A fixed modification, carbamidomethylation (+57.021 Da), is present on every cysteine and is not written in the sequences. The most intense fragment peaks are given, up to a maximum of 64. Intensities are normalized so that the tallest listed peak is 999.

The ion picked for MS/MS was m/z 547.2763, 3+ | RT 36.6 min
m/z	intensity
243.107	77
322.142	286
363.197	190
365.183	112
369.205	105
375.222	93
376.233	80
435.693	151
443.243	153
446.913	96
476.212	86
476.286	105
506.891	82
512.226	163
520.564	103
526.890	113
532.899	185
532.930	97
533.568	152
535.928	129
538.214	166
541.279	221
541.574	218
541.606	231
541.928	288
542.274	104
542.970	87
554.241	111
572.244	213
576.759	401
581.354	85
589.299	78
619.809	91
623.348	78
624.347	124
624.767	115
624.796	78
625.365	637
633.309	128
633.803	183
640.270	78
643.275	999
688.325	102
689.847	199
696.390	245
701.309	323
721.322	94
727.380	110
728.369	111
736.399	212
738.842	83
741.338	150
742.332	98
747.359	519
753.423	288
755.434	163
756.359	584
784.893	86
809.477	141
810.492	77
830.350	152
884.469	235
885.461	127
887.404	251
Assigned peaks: y(3) at 375.222, y(5) at 625.365, y(6) at 753.423, y(7) at 884.469, y(11)^3+ at 446.913, y(12)^2+ at 727.380, b(5) at 572.244, b(6) at 643.275, b(6)^2+ at 322.142, b(7) at 756.359, b(8) at 887.404, b(10)^2+ at 576.759, b(11)^2+ at 633.309, b(12)^2+ at 689.847, b(13)^2+ at 747.359, y(6)-NH3 at 736.399, b(8)-NH3^2+ at 435.693, b(11)-NH3^2+ at 624.796, b(13)-NH3^2+ at 738.842, a(7) at 728.369, parent-H2O^3+ at 541.279, parent-NH3^3+ at 541.606
Best candidate: DADRNALMQHLLDK
Probability: 99%
Error: -4.7 ppm | Backbone bonds with an ion: 11 of 13 | Measured neutral mass: 1638.807 Da | Termini: one end was not made by the enzyme

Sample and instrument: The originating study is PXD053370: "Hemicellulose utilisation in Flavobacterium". The sample comes from Flavobacterium sp. F52. Sample conditions: strain: DSM2064 (UW101); material: whole cells; medium: minimal A medium with glucose. Protease used: trypsin. The instrument was Orbitrap Fusion.